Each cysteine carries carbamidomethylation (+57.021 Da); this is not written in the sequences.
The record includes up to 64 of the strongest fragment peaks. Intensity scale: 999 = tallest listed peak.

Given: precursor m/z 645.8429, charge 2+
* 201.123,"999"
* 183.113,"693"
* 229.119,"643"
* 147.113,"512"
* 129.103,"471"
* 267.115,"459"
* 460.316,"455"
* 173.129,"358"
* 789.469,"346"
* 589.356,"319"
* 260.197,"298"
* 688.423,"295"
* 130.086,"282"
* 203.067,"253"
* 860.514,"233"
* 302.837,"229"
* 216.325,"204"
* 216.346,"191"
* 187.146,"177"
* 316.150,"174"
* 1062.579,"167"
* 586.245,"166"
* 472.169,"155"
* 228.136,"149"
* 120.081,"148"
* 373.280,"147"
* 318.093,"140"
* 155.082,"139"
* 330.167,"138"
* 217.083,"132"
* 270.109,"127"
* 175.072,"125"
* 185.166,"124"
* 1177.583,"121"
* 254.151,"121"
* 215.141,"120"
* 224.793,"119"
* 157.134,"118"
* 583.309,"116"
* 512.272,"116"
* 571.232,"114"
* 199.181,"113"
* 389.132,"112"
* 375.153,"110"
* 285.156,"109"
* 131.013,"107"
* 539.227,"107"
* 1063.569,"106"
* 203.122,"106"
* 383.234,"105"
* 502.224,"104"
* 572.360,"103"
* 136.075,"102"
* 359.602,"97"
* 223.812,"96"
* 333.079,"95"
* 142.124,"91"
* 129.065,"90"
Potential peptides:
* IDSDATVESLIK (high)
PTMs: none
Chemical formula: C55H95N13O22
Theoretical neutral mass: 1289.6715 Da
Explained intensity: 54%
Bond coverage: 11 of 11
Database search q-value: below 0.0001
Protein: Copper-exporting P-type ATPase (copA, B4F1P1)
Protein's organism: Proteus mirabilis
Observed mass: 1289.671 Da
What each peak is: y1-H2O = 129.10; y1-NH3 = 130.09; y1 = 147.11; internal DS-CO = 175.07; a2 = 201.12; internal DS = 203.07; internal ES = 217.08; b2 = 229.12; y2 = 260.20; b3 = 316.15; internal DSD = 318.09; internal TVE = 330.17; y3 = 373.28; internal SDAT = 375.15; internal DSDA = 389.13; y4 = 460.32; b5 = 502.22; y5 = 589.36; y6 = 688.42; y7 = 789.47; y8 = 860.51; y10 = 1062.58; y11 = 1177.58

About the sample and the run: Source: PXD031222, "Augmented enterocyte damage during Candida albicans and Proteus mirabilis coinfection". The study covers Candida albicans and Proteus mirabilis HI4320. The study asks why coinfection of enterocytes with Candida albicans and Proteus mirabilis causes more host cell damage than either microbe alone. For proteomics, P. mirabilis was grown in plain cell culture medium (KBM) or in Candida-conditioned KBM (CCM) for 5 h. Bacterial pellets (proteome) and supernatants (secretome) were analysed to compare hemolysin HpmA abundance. Conditions of this sample: strain: HI4320; medium: KBM cell culture medium; treatment: none (unconditioned medium); time: 5 h. Peptides were produced with trypsin as the protease. Run on Q Exactive HF.